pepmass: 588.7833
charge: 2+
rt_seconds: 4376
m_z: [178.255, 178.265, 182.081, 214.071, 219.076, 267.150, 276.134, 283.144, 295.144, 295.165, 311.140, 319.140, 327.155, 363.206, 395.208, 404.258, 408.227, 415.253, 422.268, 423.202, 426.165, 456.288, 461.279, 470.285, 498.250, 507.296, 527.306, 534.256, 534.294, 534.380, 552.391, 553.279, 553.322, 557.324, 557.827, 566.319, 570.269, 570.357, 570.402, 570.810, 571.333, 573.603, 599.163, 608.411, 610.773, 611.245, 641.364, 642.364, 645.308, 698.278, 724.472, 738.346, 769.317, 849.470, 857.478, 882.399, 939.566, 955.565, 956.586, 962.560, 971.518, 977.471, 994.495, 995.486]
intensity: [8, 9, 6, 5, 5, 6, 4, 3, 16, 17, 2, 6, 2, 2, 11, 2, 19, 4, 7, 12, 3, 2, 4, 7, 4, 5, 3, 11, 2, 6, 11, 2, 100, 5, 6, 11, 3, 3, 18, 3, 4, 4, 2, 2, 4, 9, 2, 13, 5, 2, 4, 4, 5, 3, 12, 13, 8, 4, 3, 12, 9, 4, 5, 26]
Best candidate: YFDGQSALLY [secure]
Theoretical neutral mass: 1175.5499 Da; Matched intensity: 20%; Stretches of unproven order: Y1-F2, G4-Q5
Annotation: y1 182.08 | a2 283.14 | y2 295.17 | b2 311.14 | b3 426.17 | y4-18 461.28 | y5 566.32 | b5 611.25 | b6 698.28 | b7 769.32 | b8 882.40 | b9-18 977.47 | b9 995.49
Likely interfering peptide: KEFEPLLNW (2+), giving y2 319.14 | b4 534.26 | y5 642.36 | b7 857.48 | b8 971.52

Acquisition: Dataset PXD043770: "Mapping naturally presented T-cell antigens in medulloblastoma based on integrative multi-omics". The sample originates from Homo sapiens. Conditions of this sample: material: brain tumor tissue; clinical group: medulloblastoma; extract: HLA class I immunoprecipitation (W6/32). The peptides went into the measurement without being digested by a protease. The mass spectrometer used was Orbitrap Fusion Lumos, with CID as the fragmentation method.